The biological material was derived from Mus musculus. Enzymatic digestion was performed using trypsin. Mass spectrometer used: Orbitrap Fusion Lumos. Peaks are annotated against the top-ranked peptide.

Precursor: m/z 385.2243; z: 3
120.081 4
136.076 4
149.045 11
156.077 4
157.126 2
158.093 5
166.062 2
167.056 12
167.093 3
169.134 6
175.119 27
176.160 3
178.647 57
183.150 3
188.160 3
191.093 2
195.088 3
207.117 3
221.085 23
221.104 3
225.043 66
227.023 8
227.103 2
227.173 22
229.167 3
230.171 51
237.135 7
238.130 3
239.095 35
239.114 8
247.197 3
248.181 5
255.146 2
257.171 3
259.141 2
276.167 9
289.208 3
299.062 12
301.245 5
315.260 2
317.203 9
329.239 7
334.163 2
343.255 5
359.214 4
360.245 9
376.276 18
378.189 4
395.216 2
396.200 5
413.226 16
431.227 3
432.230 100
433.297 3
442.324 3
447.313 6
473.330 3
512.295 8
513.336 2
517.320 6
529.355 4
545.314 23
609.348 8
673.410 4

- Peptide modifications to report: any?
  Affirmative: a TMT 6/10/11-plex tag on the N-terminus.

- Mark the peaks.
  175.119 → y1 +R
276.167 → y2 +T
413.226 → y3 +H
207.117 → y3++
512.295 → y4 +V
609.348 → y5 +P
317.203 → b1 +[TMT6plex]-S
432.230 → b2 +D
545.314 → b3 +L
158.093 → y1-NH3
259.141 → y2-NH3
395.216 → y3-H2O
396.200 → y3-NH3
289.208 → a1
517.320 → a3
230.171 → whole tag

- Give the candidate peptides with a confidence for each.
  [TMT6plex]-SDLPVHTR
Posterior probability: 0.99

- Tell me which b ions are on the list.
  b1, b2 and b3.